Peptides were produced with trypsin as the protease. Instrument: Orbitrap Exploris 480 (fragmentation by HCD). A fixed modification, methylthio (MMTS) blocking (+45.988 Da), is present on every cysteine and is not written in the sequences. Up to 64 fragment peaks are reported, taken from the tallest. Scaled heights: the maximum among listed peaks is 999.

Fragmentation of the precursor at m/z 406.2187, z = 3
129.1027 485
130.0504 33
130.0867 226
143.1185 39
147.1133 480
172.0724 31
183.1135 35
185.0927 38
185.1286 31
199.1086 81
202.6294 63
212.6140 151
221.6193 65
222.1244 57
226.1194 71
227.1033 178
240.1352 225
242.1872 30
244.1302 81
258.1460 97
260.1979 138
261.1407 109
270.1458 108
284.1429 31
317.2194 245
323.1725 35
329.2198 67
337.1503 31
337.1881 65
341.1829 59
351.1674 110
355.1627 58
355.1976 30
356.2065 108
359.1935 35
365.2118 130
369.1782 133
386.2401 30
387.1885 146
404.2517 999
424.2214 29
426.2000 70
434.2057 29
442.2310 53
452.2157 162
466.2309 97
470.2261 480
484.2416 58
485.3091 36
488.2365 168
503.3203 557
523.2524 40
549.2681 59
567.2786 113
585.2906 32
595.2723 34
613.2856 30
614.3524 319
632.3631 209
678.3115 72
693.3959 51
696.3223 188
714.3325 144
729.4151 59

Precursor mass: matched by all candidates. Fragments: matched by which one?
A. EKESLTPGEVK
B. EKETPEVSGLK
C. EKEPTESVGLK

B, namely EKETPEVSGLK. b and y ions with a match: 3 for A, 14 for B and 10 for C.

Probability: 99%
Peak annotations: 129.1027 y1-H2O, 130.0867 y1-NH3, 147.1133 y1, 185.0927 b3-H2O^2+, 199.1086 internal-TP, 202.6294 y4^2+, 226.1194 internal-VSG-H2O, 227.1033 internal-PE, 240.1352 b2-H2O, 242.1872 y2-H2O, 244.1302 internal-VSG, 258.1460 b2, 260.1979 y2, 284.1429 b5-H2O^2+, 317.2194 y3, 356.2065 y7-H2O^2+, 359.1935 a3, 365.2118 y7^2+, 369.1782 b3-H2O, 386.2401 y4-H2O, 387.1885 b3, 404.2517 y4, 470.2261 b4-H2O, 485.3091 y5-H2O, 488.2365 b4, 503.3203 y5, 567.2786 b5-H2O, 585.2906 b5, 614.3524 y6-H2O, 632.3631 y6, 696.3223 b6-H2O, 714.3325 b6, 729.4151 y7